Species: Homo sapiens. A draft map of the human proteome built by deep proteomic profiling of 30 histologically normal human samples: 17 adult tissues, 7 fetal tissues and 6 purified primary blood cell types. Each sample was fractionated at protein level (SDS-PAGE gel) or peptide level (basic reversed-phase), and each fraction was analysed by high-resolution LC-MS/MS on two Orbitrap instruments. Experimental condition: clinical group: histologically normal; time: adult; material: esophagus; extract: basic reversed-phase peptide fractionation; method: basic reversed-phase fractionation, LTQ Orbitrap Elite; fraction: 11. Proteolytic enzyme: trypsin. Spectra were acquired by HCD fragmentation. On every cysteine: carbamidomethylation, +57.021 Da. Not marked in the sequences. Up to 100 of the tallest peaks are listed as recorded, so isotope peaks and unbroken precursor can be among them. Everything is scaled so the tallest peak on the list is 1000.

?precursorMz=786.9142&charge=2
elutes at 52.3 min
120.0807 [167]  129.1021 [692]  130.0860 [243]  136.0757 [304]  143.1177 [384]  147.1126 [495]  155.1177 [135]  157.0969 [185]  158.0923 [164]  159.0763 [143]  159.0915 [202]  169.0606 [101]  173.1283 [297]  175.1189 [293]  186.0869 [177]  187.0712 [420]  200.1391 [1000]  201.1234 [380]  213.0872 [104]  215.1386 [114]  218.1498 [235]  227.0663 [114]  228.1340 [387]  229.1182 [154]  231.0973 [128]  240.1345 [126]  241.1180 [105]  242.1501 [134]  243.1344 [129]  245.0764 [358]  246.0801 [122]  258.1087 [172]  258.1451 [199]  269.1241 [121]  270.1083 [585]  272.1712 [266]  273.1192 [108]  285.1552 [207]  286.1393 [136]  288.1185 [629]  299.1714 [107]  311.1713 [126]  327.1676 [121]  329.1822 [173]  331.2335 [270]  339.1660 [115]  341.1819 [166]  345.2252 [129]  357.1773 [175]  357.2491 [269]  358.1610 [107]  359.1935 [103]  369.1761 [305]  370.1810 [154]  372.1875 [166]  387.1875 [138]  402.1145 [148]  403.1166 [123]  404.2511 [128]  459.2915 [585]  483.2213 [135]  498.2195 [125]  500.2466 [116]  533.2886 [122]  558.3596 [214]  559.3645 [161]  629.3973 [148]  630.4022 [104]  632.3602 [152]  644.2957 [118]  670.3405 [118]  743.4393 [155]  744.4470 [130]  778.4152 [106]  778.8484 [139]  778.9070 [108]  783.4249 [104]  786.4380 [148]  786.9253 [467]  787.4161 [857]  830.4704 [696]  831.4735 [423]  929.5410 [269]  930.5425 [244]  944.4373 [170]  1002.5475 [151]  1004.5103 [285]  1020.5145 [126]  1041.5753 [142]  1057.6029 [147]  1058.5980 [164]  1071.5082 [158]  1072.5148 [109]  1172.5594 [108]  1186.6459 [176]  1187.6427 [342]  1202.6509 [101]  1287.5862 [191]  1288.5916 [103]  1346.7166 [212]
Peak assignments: 147.1126 is y_1 +K; 218.1498 is y_2 +A; 331.2335 is y_3 +L; 459.2915 is y_5 +GA; 558.3596 is y_6 +V; 629.3973 is y_7 +A; 743.4393 is y_8 +N; 830.4704 is y_9 +S; 929.5410 is y_10 +V; 1057.6029 is y_11 +Q; 1186.6459 is y_12 +E; 187.0712 is b_2 +GQ[Deamidated]; 288.1185 is b_3 +T; 387.1875 is b_4 +V; 944.4373 is b_9; 129.1021 is y_1-H2O; 130.0860 is y_1-NH3; 200.1391 is y_2-H2O; 201.1234 is y_2-NH3; 169.0606 is b_2-H2O; 270.1083 is b_3-H2O; 369.1761 is b_4-H2O; 498.2195 is b_5-H2O; 159.0763 is a_2; 359.1935 is a_4; 228.1340 is int(AVG); 242.1501 is int(GAL); 273.1192 is int(SNA); 285.1552 is int(NAV); 299.1714 is int(AVGA); 339.1660 is int(VEQ-H2O); 357.1773 is int(VEQ); 372.1875 is int(VSNA); 370.1810 is b_4-H2O M+1; 559.3645 is y_6 M+1; 630.4022 is y_7 M+1; 744.4470 is y_8 M+1; 831.4735 is y_9 M+1; 930.5425 is y_10 M+1; 1058.5980 is y_11 M+1
Peptide call: GQ[Deamidated]TVEQVSNAVGALAK (very high, 99%)
PTMs: deamidation on Q2 | Elemental formula: C66H113N19O25 | Calculated monoisotopic mass: 1571.8155 Da | Backbone bonds with an ion: 13 of 15 | From protein: Myosin-2 (MYH2, Q9UKX2) | Organism: Homo sapiens | Precursor neutral mass: 1571.814 Da | Order not shown by the fragments: G1-Q2, G12-A13